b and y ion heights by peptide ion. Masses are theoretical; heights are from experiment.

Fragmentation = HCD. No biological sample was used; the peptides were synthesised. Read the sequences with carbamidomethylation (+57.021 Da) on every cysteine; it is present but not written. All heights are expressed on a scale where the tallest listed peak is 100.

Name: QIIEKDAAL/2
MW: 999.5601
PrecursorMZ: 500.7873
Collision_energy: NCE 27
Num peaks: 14
132.102 61 y1
203.139 23 y2
242.150 28 b2
274.176 1 y3
380.216 26 y7^2
399.721 2 b7^2
435.240 11 b8^2
484.277 3 b4
517.298 31 y5
646.341 65 y6
759.425 100 y7
798.436 6 b7
869.473 10 b8
872.509 5 y8

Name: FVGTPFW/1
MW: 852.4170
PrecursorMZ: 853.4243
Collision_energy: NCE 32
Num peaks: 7
205.097 11 y1
247.144 24 b2
304.166 9 b3
352.166 46 y2
405.213 9 b4
449.218 100 y3
550.266 7 y4

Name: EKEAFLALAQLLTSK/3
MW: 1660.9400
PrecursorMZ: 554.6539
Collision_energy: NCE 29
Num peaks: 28
147.113 9 y1
234.145 11 y2
258.145 3 b2
335.193 36 y3
345.213 4 y6^2
359.692 3 b6^2
380.732 7 y7^2
395.211 9 b7^2
437.274 9 y8^2
448.277 30 y4
451.753 7 b8^2
458.225 3 b4
472.792 2 y9^2
487.271 3 b9^2
551.301 2 b10^2
561.361 45 y5
605.293 10 b5
607.843 1 b11^2
689.419 58 y6
718.377 16 b6
760.456 100 y7
789.414 58 b7
873.540 36 y8
902.498 14 b8
944.578 16 y9
973.535 5 b9
1101.594 5 b10
1214.678 1 b11